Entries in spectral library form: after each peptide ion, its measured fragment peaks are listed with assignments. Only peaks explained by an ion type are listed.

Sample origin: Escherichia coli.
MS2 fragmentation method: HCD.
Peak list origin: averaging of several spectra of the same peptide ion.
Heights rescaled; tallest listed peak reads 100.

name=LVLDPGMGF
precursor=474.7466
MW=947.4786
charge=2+
peak_mz Abundance label
70.066 25.8 Imm-P
72.081 27.7 Imm-V
86.097 89.3 Imm-L/I
104.053 36.0 Imm-M
120.081 100.0 Imm-F
155.081 24.4 int(PG)
166.086 91.2 y_1+
185.165 65.8 a_2+
205.097 2.3 y_2-H2O+
213.087 2.5 int(DP)
213.160 40.7 b_2+
223.107 62.3 y_2+
229.118 2.8 int(LD)
270.108 9.2 int(DPG)
286.121 19.4 int(PGM)
328.185 3.3 int(VLD)
343.143 8.1 int(PGMG)
354.147 2.9 y_3+
383.192 4.0 int(LDPG)
441.270 8.1 b_4+
508.222 19.3 y_5+
595.343 8.4 b_6+
//
Reliability: 0.99